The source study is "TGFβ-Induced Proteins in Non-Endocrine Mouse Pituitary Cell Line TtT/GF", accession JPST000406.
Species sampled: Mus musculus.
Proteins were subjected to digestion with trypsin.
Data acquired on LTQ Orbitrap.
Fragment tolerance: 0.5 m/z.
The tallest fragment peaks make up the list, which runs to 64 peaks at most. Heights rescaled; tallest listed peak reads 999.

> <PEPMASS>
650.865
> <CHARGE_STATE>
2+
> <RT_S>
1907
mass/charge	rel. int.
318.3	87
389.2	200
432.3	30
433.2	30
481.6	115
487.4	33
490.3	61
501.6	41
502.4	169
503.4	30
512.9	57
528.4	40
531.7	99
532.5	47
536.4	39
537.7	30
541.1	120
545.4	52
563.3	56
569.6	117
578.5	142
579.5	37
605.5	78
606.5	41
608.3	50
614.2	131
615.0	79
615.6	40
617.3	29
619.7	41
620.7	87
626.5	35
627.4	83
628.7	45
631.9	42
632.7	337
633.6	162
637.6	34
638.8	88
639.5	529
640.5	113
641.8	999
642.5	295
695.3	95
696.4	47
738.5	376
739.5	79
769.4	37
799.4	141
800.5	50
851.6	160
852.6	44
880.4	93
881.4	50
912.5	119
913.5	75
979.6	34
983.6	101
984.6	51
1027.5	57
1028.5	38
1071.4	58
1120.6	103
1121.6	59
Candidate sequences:
1. YGTQLVHLAHR[Label:13C(6)], secure, 99%
PTMs: a heavy SILAC label on R11; Formula: C52[13C]6H91N19O15; Calculated mass: 1299.7143 Da; Order taken from the database: none
Ion assignments: {"641.8": "p-H2O^2", "639.5": "y(5)", "738.5": "y(6)", "389.2": "y(3)", "502.4": "y(4)", "851.6": "y(7)", "799.4": "b(7)", "541.1": "y(9)^2", "912.5": "b(8)", "569.6": "y(10)^2", "640.5": "y(5)+i", "1120.6": "b(10)", "983.6": "b(9)", "318.3": "y(2)", "739.5": "y(6)+i", "913.5": "b(8)+i", "1121.6": "b(10)+i", "563.3": "b(5)", "545.4": "b(5)-H2O", "984.6": "b(9)+i", "800.5": "b(7)+i", "852.6": "y(7)+i", "979.6": "y(8)", "503.4": "y(4)+i", "433.2": "b(4)-NH3", "432.3": "b(4)-H2O"}